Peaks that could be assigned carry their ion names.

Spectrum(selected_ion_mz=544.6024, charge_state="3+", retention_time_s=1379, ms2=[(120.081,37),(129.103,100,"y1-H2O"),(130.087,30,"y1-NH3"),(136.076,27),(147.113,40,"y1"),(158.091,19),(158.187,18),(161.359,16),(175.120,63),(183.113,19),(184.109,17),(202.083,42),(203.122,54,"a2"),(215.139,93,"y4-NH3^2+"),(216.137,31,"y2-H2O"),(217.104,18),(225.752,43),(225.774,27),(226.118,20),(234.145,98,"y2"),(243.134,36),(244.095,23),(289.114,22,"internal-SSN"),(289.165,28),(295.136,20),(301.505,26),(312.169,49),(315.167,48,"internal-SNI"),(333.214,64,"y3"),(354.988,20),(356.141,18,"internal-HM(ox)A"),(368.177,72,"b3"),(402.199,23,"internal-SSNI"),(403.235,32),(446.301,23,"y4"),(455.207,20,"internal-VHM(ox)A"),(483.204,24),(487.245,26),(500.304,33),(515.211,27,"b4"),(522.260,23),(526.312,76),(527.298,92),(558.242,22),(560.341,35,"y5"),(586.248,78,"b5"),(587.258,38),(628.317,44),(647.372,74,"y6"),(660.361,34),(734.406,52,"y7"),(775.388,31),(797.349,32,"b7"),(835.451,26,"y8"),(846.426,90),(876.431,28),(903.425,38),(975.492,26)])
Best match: MVHM(ox)APNTSSNIVSK
Estimated probability: 95%
Competing matches: M(ox)VHMAPNTSSNIVSK (5%)
The fragments leave the site open.
Modifications: oxidation on M4
Calculated monoisotopic mass: 1630.7807 Da
Precursor error: +2.9 ppm
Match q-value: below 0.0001
Observed mass: 1630.785 Da
Stretches of unproven order: M1-H3, P6-N7

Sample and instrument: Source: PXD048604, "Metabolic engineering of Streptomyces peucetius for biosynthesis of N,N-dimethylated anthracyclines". Organism: Streptomyces peucetius subsp. caesius. Protease used: trypsin. Fragmentation by HCD; spectra measured on Q Exactive HF.